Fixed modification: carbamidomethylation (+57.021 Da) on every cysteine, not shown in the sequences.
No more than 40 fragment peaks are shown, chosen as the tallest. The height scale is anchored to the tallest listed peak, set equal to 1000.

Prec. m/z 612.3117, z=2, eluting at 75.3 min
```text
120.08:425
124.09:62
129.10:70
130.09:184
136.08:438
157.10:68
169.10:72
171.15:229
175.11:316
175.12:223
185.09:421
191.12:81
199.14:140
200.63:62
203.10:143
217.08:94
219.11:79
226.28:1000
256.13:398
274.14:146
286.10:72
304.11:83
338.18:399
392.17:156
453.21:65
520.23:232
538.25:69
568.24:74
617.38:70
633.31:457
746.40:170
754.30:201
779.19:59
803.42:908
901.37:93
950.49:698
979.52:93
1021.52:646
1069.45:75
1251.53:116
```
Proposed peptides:
1. TTAFGLLQGCR | 99%
Modified residues: only the fixed ones | Elemental formula: C52H86N16O16S | Calculated monoisotopic mass: 1222.6128 Da | Error: -3.3 ppm | Share of listed intensity explained: 59% | Cleavages seen: 8 of 10 | Measured neutral mass: 1222.609 Da | Order not fixed by the main ion series: G9-C10
Fragment assignments:
y1+ 175.12
y3+ 392.17
y4+ 520.23
y5+ 633.31
y6+ 746.40
y7+ 803.42
y8+ 950.49
y9+ 1021.52
b2+ 203.10
b3+ 274.14
b2-H2O+ 185.09
b3-H2O+ 256.13
a2+ 175.11
AF-CO internal 191.12
AF internal 219.11
F immonium 120.08

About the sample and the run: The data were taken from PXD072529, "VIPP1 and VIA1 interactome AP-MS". The study covers Synechocystis sp. PCC 6803 and Chlamydomonas reinhardtii. Sample conditions: extract: co-immunoprecipitation eluate, in-gel trypsin digest. Digestion of the proteins employed trypsin. Fragmented using HCD.